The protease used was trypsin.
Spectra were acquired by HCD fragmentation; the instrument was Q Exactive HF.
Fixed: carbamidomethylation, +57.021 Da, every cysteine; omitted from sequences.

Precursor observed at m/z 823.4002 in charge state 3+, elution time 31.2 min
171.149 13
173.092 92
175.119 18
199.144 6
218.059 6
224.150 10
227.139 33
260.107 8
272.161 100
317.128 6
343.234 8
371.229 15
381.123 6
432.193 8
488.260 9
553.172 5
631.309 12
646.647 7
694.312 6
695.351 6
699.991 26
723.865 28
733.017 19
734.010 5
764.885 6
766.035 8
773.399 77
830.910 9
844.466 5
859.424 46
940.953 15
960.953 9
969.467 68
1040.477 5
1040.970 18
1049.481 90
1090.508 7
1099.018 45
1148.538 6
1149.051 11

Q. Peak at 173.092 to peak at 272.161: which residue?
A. Spacing 99.069 -> valine (V), residue mass 99.068.

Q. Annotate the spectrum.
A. int VV-28 at 171.15 | b2 at 173.09 | y1 at 175.12 | int VV at 199.14 | int CG at 218.06 | int VC at 260.11 | b3 at 272.16 | int VCG at 317.13 | a4 at 343.23 | b4 at 371.23 | int CGY at 381.12 | y5 at 488.26 | y12^2 at 631.31 | y13^2 at 695.35 | y14^2 at 723.87 | y21^3 at 733.02 | y15-17^2 at 764.89 | y22^3 at 766.04 | y15^2 at 773.40 | y16^2 at 830.91 | y17^2 at 859.42 | y18^2 at 940.95 | y19-17^2 at 960.95 | y19^2 at 969.47 | y20-18^2 at 1040.48 | y20-17^2 at 1040.97 | y20^2 at 1049.48 | y21-17^2 at 1090.51 | y21^2 at 1099.02

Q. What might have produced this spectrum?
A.
1) TAVVCGYGDVGKGCAESLRGQGAR (0.99)